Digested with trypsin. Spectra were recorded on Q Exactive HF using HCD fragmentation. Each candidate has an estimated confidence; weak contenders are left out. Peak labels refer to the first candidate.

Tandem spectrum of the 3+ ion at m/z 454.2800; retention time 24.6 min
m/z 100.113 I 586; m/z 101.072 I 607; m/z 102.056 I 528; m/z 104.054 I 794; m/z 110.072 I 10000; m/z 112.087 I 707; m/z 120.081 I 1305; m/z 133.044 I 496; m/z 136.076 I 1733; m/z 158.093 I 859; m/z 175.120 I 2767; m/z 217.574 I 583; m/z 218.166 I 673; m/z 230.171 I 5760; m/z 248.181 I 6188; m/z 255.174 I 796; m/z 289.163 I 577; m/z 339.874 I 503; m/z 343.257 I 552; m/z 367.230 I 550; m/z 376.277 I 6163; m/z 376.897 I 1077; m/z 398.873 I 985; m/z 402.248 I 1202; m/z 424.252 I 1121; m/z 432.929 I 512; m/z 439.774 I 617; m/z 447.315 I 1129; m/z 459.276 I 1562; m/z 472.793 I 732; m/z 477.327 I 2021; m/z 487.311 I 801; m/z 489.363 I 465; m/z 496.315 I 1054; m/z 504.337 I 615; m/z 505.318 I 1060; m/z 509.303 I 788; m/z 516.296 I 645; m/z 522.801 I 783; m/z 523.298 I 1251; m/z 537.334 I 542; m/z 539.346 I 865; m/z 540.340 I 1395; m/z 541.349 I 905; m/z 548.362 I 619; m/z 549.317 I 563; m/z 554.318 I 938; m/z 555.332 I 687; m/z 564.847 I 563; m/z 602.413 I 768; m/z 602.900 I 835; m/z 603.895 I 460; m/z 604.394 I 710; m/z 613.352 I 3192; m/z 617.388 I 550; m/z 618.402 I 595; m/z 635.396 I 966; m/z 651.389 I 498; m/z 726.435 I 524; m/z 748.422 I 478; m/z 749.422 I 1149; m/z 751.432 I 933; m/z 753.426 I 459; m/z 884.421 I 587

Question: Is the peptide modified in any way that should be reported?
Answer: Yes, list a TMT 6/10/11-plex tag on the N-terminus and a TMT 6/10/11-plex tag on K10.

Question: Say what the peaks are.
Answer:
y1 +K[+229.1629] 376.277
y2 +T 477.327
y3 +A 548.362
y4 +S 635.396
b3 +[+229.1629]-TAG 459.276
b5 +PG 613.352
b6 +L 726.435
y4-H2O 617.388
cleaved tag 230.171

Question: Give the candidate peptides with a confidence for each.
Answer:
* [+229.1629]-TAGPGLSATK[+229.1629] (0.99)